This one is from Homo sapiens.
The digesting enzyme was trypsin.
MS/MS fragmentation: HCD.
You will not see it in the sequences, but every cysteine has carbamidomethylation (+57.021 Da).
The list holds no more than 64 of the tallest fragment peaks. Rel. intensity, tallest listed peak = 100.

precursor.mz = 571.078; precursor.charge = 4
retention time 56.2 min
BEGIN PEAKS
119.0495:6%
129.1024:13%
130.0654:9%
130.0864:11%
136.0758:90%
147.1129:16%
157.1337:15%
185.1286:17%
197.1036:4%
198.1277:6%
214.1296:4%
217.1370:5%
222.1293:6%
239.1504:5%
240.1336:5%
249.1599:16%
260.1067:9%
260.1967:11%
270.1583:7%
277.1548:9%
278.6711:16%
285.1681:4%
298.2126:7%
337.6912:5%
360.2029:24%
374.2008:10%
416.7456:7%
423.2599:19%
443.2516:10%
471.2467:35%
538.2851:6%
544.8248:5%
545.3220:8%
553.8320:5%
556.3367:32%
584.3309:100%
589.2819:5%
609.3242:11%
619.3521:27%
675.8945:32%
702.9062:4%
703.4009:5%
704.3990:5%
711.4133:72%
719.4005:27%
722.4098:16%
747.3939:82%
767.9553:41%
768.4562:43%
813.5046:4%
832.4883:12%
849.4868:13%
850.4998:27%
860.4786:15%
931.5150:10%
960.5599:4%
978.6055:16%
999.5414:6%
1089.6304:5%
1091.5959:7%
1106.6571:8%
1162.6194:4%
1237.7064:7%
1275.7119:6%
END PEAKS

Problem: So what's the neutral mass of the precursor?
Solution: Evaluating 4 × (m/z − 1.00728) gives 2280.283 Da.

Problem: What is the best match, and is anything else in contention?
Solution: GRAWLYLALMQKKLADYLK
Estimated probability: 0.99
Lower-ranked matches: none

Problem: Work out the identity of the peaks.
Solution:
ion	m/z
y1-H2O+	129.1024
y1-NH3+	130.0864
Imm-Y	136.0758
y1+	147.1129
internal LA-CO	157.1337
internal LA	185.1286
b2-NH3+	197.1036
b2+	214.1296
internal LY-CO	249.1599
internal MQ	260.1067
y2+	260.1967
internal LY	277.1548
b3+	285.1681
internal LAL	298.2126
b6++	374.2008
y7-H2O++	416.7456
y3+	423.2599
a4+	443.2516
b4+	471.2467
y4+	538.2851
y9-H2O++	544.8248
y9-NH3++	545.3220
y9++	553.8320
a5+	556.3367
b5+	584.3309
y5+	609.3242
y10++	619.3521
y11++	675.8945
y12-NH3++	702.9062
y6-H2O+	704.3990
y12++	711.4133
a6+	719.4005
y6+	722.4098
b6+	747.3939
y13++	767.9553
y13++ isotope	768.4562
y7-H2O+	832.4883
y14++	849.4868
y7+	850.4998
b7+	860.4786
b8+	931.5150
y8+	978.6055
y9-NH3+	1089.6304
y9+	1106.6571
y10+	1237.7064

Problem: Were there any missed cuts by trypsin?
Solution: Yes; the enzyme missed 3, after R2, K12 and K13.